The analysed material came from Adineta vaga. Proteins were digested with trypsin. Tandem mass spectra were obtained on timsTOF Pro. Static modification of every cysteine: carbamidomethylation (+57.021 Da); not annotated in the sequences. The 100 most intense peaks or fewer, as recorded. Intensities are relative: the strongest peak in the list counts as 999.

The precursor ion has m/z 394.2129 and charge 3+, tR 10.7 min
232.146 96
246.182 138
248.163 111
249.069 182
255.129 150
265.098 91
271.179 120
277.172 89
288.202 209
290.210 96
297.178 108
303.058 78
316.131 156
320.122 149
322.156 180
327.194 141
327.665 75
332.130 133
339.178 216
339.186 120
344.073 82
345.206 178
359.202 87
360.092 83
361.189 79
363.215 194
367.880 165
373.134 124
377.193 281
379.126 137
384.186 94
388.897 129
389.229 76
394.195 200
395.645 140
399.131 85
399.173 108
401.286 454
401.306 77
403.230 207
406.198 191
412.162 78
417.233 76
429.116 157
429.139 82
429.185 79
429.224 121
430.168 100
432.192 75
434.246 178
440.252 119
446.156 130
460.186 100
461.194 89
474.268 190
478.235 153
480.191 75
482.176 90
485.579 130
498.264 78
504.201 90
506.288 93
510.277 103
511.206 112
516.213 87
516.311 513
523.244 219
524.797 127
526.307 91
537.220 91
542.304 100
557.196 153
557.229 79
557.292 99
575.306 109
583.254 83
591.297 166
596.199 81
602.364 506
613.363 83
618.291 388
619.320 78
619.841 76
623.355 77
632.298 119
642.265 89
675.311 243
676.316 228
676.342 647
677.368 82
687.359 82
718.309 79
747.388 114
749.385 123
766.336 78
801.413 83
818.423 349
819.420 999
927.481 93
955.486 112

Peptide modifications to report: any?
None to report.

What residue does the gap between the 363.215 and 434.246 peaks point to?
The peaks are 71.031 apart, matching alanine (A) with residue mass 71.037.

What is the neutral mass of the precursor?
1179.617 Da; that is (m/z − 1.00728) times 3.

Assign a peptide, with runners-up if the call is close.
KPHAACDLLR
Reliability: 0.99
Lower-ranked matches: none in contention

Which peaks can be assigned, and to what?
271.179 is y2-NH3, 288.202 is y2, 345.206 is b3-H2O, 363.215 is b3, 377.193 is PHAA internal, 401.286 is y3, 417.233 is b4-NH3, 434.246 is b4, 460.186 is ACDL internal, 478.235 is y8++, 516.311 is y4, 537.220 is PHAAC internal, 676.342 is y5, 747.388 is y6, 818.423 is y7, 955.486 is y8

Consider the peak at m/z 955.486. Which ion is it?
Identity of m/z 955.486: y8 - the last 8 residues (HAACDLLR), charge 1+.

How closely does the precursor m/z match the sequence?
Calculation gives m/z 394.2134, hence an error of -1.2 ppm.

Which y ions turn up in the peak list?
y2, y3, y4, y5, y6, y7 and y8.